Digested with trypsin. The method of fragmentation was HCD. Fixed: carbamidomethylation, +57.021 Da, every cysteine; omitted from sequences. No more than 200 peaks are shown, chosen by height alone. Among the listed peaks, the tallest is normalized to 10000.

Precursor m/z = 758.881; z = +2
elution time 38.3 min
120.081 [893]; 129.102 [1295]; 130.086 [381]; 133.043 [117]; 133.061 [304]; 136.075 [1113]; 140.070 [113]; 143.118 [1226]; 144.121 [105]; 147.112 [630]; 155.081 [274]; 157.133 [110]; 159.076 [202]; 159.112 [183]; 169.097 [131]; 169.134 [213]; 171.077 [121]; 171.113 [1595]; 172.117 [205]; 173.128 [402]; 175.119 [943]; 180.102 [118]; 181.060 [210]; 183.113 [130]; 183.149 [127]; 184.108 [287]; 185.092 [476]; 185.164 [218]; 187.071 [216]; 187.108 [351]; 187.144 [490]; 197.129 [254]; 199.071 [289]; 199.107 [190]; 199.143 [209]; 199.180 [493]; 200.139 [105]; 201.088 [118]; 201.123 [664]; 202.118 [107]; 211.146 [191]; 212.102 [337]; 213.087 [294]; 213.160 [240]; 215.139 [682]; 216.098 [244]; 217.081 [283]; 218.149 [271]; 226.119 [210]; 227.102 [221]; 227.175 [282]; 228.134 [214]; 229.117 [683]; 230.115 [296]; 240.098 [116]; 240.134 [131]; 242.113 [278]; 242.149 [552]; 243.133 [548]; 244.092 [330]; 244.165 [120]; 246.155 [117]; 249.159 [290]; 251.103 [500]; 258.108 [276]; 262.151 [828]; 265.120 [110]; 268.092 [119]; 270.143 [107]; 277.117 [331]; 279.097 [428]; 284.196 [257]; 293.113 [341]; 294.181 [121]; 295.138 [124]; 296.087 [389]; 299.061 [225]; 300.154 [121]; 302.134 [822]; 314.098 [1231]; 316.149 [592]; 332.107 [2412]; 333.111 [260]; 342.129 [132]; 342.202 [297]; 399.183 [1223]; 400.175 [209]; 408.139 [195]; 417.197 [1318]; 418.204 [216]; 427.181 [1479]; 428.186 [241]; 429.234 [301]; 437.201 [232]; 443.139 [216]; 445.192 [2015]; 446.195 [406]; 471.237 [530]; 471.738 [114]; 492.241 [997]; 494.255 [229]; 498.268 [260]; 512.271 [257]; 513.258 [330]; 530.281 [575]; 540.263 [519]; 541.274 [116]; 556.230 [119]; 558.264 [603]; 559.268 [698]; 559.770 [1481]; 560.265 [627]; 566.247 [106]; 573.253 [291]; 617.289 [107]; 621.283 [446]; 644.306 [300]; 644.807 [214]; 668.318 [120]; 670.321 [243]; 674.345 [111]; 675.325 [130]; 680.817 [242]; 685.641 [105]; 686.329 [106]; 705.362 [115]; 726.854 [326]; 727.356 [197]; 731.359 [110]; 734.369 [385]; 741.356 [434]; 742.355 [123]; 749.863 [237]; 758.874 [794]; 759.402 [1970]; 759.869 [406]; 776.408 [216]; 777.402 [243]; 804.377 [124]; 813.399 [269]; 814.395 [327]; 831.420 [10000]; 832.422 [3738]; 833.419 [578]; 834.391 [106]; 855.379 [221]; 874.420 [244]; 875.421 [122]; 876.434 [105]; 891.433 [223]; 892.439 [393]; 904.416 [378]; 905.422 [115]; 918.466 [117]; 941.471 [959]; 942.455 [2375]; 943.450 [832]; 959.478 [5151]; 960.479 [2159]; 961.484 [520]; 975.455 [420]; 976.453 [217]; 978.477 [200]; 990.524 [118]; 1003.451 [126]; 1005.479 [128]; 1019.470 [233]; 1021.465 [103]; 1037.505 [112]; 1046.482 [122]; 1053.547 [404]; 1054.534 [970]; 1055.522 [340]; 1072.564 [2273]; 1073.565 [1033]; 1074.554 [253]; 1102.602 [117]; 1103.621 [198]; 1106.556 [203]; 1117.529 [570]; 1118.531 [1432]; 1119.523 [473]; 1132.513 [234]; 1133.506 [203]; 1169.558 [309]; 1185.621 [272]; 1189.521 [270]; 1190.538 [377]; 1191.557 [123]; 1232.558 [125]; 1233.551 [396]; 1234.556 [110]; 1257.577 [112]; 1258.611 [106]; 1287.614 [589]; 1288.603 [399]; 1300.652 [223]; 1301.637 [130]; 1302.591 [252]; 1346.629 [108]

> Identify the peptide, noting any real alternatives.
1. ESDLIQPLETESR (confidence 99%)

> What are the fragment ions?
831.420 → y7
959.478 → y8
832.422 → y7 13C
332.107 → b3
942.455 → y8-NH3
1072.564 → y9
960.479 → y8 13C
445.192 → b4
427.181 → b4-H2O
417.197 → a4
314.098 → b3-H2O
1073.565 → y9 13C
492.241 → y4
941.471 → y8-H2O
175.119 → y1
943.450 → y8-NH3 13C
262.151 → y2
758.874 → p(2+)
229.117 → int(DL)
215.139 → int(LE-CO)
201.123 → int(DL-CO)
316.149 → int(SDL)
833.419 → y7 13C2
242.149 → int(IQ)
243.133 → int(LE)
471.237 → y8-H2O(2+)
961.484 → y8 13C2
540.263 → b5-H2O
199.180 → int(LI-CO)
621.283 → y5
446.195 → b4 13C
734.369 → y6
814.395 → y7-NH3
429.234 → int(SDLI)
342.202 → int(DLI)
199.071 → b2-H2O
217.081 → b2
227.175 → int(LI)
333.111 → b3 13C
428.186 → b4-H2O 13C
418.204 → a4 13C
226.119 → int(QP)
668.318 → b6-H2O
471.738 → y8-H2O(2+) 13C
686.329 → b6

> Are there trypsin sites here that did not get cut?
No site was missed.

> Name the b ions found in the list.
b2, b3, b4 and b6.